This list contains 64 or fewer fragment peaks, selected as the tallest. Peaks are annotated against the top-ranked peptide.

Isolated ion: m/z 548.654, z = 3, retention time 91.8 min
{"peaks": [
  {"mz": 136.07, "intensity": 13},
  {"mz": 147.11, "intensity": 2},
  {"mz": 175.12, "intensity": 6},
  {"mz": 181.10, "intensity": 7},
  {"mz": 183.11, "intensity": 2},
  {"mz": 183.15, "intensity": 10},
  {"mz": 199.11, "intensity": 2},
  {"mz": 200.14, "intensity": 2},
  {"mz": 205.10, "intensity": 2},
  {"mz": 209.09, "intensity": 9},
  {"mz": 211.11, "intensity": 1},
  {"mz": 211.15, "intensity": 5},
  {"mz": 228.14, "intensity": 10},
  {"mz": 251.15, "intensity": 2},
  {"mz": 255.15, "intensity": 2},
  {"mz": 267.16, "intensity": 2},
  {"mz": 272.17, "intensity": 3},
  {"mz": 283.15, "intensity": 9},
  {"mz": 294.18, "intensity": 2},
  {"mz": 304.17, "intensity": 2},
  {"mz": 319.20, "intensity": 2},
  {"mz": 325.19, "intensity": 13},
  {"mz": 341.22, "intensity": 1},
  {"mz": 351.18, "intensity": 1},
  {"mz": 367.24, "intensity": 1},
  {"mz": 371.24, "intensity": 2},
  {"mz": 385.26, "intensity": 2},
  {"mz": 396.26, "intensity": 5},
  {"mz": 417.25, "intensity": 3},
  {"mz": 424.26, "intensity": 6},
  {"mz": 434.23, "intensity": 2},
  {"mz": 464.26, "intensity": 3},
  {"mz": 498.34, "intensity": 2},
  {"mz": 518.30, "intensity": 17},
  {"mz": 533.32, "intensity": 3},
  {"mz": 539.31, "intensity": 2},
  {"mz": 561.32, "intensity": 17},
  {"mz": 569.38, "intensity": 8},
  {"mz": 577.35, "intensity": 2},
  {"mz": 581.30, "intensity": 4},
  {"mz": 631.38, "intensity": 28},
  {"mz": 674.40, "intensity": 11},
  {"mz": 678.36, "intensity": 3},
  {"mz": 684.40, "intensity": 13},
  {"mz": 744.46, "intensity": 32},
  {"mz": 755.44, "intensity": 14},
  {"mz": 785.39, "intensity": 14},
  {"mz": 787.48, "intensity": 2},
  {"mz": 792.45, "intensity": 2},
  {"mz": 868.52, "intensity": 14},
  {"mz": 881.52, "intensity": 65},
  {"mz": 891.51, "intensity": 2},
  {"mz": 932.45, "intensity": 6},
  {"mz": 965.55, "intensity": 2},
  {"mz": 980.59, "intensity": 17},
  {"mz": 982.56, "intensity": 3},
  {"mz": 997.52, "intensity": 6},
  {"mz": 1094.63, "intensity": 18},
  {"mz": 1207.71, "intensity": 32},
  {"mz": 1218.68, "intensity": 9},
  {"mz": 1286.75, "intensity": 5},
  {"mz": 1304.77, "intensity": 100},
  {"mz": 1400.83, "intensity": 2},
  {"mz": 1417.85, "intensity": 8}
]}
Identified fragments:
y1 +R: 175.12
y2 +E: 304.17
y3 +L: 417.25
y4 +T: 518.30
y5 +L: 631.38
y6 +L: 744.46
y7 +H: 881.52
y8 +V: 980.59
y9 +N: 1094.63
y10 +L: 1207.71
y11 +P: 1304.77
y12 +L: 1417.85
y9-NH3^2: 539.31
y11-H2O: 1286.75
y12-NH3: 1400.83
b2-H2O: 209.09
a2: 199.11
int PL-CO: 183.15
int PL: 211.15
int HL: 251.15
int PLN: 325.19
int NVH: 351.18
int PLNV: 424.26
int LNVH: 464.26
int PLNVH: 561.32
int PLNVHL: 674.40
Candidates:
  EPLPLNVHLLTLER (very strong, 99%)
Formula: C75H126N20O21
Explained intensity: 70%
Cleavages seen: 12 of 13
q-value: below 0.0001
Residues whose order the peaks leave open: E1-P2
Looks chimeric with: LNLADALIPR (2+, m/z 548.33): b2 228.14, y2 272.17, b3 341.22, y3 385.26, y4 498.34, y5 569.38, y6 684.40, y7 755.44, y8 868.52

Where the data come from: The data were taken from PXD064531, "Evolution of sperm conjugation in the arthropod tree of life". Recorded for this sample: organism: Cuerna striata; material: spermatostyles (pooled from several males); extract: SDS-PAGE gel slice, in-gel tryptic digest; fraction: gel slice 2. Proteins were digested with trypsin. The data come from Orbitrap Fusion Lumos.